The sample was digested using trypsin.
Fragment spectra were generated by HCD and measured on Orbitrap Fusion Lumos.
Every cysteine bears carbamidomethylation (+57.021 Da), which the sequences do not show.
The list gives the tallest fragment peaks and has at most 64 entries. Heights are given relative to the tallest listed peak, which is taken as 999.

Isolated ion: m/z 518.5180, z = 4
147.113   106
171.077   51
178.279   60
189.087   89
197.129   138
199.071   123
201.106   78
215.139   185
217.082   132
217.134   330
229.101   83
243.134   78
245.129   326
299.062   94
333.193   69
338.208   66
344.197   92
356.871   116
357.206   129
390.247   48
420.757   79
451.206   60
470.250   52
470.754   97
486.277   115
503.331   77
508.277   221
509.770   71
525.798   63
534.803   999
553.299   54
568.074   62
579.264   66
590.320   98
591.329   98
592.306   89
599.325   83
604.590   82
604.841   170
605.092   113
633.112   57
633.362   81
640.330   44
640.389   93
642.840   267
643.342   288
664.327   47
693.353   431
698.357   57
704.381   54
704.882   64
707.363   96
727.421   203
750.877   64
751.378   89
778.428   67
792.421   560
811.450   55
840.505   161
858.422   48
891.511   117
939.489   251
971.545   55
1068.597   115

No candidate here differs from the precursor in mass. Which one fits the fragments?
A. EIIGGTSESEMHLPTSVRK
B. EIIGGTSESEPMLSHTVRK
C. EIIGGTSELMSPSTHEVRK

The answer is B. A count of matched b and y ions gives 10 for A, 17 for B and 6 for C.

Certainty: 99%
Identified fragments:
| m/z | ion |
|---|---|
| 534.803 | y(9)++ |
| 643.342 | y(11)++ isotope |
| 642.840 | y(11)++ |
| 727.421 | y(6) |
| 215.139 | a(2) |
| 840.505 | y(7) |
| 357.206 | y(9)+++ isotope |
| 356.871 | y(9)+++ |
| 1068.597 | y(9) |
| 486.277 | y(8)++ |
| 147.113 | y(1) |
| 590.320 | y(10)-H2O++ |
| 707.363 | y(12)++ |
| 640.389 | y(5) |
| 751.378 | y(13)++ isotope |
| 599.325 | y(10)++ |
| 420.757 | y(7)++ |
| 243.134 | b(2) |
| 503.331 | y(4) |
| 338.208 | b(3)-H2O |
| 750.877 | y(13)++ |
| 525.798 | y(9)-H2O++ |
| 698.357 | y(12)-H2O++ |
| 971.545 | y(8) |
| 553.299 | b(6)-H2O |
| 858.422 | y(16)++ |
| 640.330 | b(7)-H2O |